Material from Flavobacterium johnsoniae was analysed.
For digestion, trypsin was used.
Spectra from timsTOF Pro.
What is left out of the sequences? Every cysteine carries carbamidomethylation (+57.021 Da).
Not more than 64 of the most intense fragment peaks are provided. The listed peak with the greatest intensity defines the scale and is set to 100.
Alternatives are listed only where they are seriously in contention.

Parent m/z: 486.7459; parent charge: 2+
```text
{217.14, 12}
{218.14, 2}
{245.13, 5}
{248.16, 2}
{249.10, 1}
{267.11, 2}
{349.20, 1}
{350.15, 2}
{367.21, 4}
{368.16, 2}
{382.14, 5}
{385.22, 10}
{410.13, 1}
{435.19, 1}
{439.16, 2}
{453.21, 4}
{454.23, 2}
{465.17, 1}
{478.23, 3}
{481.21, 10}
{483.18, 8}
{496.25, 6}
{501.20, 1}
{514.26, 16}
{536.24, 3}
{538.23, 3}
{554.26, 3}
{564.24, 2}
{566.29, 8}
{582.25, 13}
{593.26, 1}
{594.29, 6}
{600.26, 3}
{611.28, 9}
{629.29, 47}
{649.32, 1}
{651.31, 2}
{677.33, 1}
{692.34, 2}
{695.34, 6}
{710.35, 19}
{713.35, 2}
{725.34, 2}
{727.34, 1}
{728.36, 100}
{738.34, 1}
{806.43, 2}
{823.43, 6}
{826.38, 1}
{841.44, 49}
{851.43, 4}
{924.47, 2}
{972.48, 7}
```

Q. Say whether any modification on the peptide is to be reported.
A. No modification to report.

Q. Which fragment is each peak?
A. 248.16 -> y2 +TK | 385.22 -> y3 +H | 514.26 -> y4 +E | 629.29 -> y5 +D | 728.36 -> y6 +V | 841.44 -> y7 +L | 245.13 -> b2 +ML | 725.34 -> b6 | 826.38 -> b7 +T | 367.21 -> y3-H2O | 496.25 -> y4-H2O | 611.28 -> y5-H2O | 710.35 -> y6-H2O | 823.43 -> y7-H2O | 217.14 -> a2 | 478.23 -> precursor-NH3²⁺ | 972.48 -> precursor | 249.10 -> int EH-H2O | 267.11 -> int EH | 350.15 -> int EHT-H2O | 368.16 -> int EHT | 382.14 -> int DEH | 481.21 -> int VDEH | 483.18 -> int DEHT

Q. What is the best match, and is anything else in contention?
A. MLVDEHTK 0.99

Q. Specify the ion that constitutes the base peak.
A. At m/z 728.36 the ion is y6, which denotes the last 6 residues (VDEHTK), charge 1+.

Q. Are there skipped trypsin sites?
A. Zero.